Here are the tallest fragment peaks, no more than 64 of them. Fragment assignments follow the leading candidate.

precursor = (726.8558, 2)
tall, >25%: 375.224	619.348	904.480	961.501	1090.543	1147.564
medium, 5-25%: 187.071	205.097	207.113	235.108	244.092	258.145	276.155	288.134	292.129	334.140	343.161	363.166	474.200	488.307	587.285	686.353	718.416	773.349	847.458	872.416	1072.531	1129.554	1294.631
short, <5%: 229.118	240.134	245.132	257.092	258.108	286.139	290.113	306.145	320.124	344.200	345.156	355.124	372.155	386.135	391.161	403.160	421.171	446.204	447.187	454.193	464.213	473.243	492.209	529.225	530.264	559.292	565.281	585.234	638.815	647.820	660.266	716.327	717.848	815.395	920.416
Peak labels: [(276.155, "y2+"), (375.224, "y3+"), (488.307, "y4+"), (619.348, "y5+"), (718.416, "y6+"), (847.458, "y7+"), (904.480, "y8+"), (961.501, "y9+"), (1090.543, "y10+"), (1147.564, "y11+"), (1294.631, "y12+"), (647.820, "y12++"), (306.145, "b3+"), (363.166, "b4+"), (492.209, "b5+"), (258.145, "y2-H2O+"), (1072.531, "y10-H2O+"), (1129.554, "y11-H2O+"), (565.281, "y11-H2O++"), (638.815, "y12-H2O++"), (288.134, "b3-H2O+"), (345.156, "b4-H2O+"), (474.200, "b5-H2O+"), (464.213, "a5+"), (717.848, "prec-H2O++"), (187.071, "internal GE"), (205.097, "internal FG"), (207.113, "internal SF-CO"), (229.118, "internal EV"), (235.108, "internal SF"), (244.092, "internal GEG"), (245.132, "internal ML"), (286.139, "internal GEV"), (292.129, "internal SFG"), (334.140, "internal FGE"), (343.161, "internal GGEV"), (344.200, "internal VML"), (391.161, "internal FGEG"), (421.171, "internal SFGE"), (473.243, "internal EVML")]
Peptide: ASFGEGGEVMLVEK (prob. 0.99)
Chemical formula: C63H101N15O22S
Theoretical neutral mass: 1451.6966 Da
Precursor error: +0.3 ppm
Explained intensity: 86%
Cleavages seen: 11 of 13
From protein: Acetyl-CoA hydrolase (CTHT_0015140, G0S1X1)
Taxon: Chaetomium thermophilum
Neutral mass: 1451.697 Da
Order not fixed by the main ion series: A1-S2, E13-K14

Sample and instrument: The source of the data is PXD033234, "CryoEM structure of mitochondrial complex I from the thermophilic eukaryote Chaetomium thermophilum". The biological material was derived from Thermochaetoides thermophila. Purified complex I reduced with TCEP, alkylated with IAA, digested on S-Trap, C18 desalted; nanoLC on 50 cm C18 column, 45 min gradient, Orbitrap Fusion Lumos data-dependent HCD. Sample conditions: material: purified mitochondrial complex I. The protease here was trypsin. The fragmentation method was HCD, and the measurements were made on Orbitrap Fusion Lumos.